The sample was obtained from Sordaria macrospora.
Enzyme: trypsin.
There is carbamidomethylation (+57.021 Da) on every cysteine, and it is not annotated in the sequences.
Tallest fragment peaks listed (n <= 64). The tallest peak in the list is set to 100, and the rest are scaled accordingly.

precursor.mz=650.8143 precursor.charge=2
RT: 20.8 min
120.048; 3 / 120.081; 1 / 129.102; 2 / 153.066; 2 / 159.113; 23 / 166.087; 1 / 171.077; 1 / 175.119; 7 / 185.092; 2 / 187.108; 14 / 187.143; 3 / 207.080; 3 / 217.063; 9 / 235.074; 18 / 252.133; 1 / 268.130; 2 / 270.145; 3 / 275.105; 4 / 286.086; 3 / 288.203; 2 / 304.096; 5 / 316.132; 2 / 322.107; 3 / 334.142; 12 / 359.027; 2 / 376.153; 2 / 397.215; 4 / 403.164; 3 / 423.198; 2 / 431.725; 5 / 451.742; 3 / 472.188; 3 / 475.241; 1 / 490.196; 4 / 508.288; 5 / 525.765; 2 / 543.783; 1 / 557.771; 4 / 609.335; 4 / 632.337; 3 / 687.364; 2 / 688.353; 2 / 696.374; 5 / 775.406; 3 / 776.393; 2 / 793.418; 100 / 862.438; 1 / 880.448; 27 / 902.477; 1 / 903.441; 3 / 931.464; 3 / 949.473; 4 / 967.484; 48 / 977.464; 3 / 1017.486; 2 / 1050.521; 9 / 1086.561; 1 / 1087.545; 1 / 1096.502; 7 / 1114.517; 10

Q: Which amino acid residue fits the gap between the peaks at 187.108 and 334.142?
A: Observed difference: 147.034. Matching residue: methionine (M) with oxidation. Residue mass: 147.035.

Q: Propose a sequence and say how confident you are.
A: SVM[+15.9949]SSPSTGYIR 0.99

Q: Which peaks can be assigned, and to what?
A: 175.119 = y1, 288.203 = y2, 508.288 = y4, 609.335 = y5, 696.374 = y6, 793.418 = y7, 397.215 = y7++, 880.448 = y8, 967.484 = y9, 1114.517 = y10, 557.771 = y10++, 187.108 = b2, 334.142 = b3, 775.406 = y7-H2O, 776.393 = y7-NH3, 862.438 = y8-H2O, 431.725 = y8-H2O++, 949.473 = y9-H2O, 475.241 = y9-H2O++, 1050.521 = y10-CH4SO, 1096.502 = y10-H2O, 525.765 = y10-CH4SO++, 270.145 = b3-CH4SO, 316.132 = b3-H2O, 403.164 = b4-H2O, 490.196 = b5-H2O, 159.113 = a2, 185.092 = internal SP, 207.080 = internal M[+15.9949]S-CO, 217.063 = internal M[+15.9949]S-H2O, 235.074 = internal M[+15.9949]S, 304.096 = internal M[+15.9949]SS-H2O, 322.107 = internal M[+15.9949]SS

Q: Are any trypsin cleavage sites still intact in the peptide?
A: It has none.

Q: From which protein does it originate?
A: Uncharacterized protein (SMACR_01514, A0A8S8ZFA3), residues 262 to 273.